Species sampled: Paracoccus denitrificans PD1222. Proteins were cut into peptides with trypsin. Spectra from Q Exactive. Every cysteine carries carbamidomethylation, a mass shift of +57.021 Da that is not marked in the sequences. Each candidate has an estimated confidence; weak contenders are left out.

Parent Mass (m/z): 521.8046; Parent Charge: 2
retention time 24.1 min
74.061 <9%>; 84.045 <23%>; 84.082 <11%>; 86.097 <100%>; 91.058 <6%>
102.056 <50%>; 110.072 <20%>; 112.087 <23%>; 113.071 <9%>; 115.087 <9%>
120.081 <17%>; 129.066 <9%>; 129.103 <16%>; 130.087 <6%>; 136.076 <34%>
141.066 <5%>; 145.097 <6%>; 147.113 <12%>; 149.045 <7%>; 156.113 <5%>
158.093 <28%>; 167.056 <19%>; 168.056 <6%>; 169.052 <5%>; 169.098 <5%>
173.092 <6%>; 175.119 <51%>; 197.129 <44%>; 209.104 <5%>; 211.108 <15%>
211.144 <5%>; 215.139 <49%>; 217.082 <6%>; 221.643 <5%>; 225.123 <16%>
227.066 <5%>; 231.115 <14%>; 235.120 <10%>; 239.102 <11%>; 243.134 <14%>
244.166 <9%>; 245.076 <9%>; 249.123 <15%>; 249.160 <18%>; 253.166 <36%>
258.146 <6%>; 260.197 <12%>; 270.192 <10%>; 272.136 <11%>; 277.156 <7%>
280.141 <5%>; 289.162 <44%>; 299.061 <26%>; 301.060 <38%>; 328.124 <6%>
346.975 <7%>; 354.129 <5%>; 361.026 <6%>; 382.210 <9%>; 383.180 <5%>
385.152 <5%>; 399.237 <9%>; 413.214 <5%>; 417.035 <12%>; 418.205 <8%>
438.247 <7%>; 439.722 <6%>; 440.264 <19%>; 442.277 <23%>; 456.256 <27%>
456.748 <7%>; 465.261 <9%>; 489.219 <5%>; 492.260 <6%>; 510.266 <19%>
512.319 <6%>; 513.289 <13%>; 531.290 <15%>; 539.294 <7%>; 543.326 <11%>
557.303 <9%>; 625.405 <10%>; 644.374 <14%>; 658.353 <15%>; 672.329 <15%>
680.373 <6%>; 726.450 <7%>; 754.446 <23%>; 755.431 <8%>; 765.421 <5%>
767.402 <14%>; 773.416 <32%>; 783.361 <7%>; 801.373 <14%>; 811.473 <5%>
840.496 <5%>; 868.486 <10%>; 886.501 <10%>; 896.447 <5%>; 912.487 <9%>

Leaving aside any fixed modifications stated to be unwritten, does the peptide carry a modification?
Negative.

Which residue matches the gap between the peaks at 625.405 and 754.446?
The two peaks differ by 129.041; this matches glutamate (E), residue mass 129.043.

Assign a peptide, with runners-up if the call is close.
IREILEGGR - 99%

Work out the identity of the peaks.
84.045 imm(E-H2O), 86.097 imm(L/I), 102.056 imm(E), 112.087 imm(R-NH3), 158.093 y1-NH3, 175.119 y1, 253.166 b2-NH3, 270.192 b2, 272.136 y3-NH3, 289.162 y3, 382.210 b3-NH3, 399.237 b3, 418.205 y4, 456.256 y8-H2O++, 456.748 y8-NH3++, 465.261 y8++, 512.319 b4, 513.289 prec-NH3++, 531.290 y5, 625.405 b5, 644.374 y6, 726.450 a6, 754.446 b6, 773.416 y7, 811.473 b7, 840.496 a8, 868.486 b8, 912.487 y8-NH3
Another precursor seems to contribute: EFSGLPHEK/2 at m/z 522.26, with 147.113 y1, 413.214 y3, 510.266 y4, 680.373 y6, 767.402 y7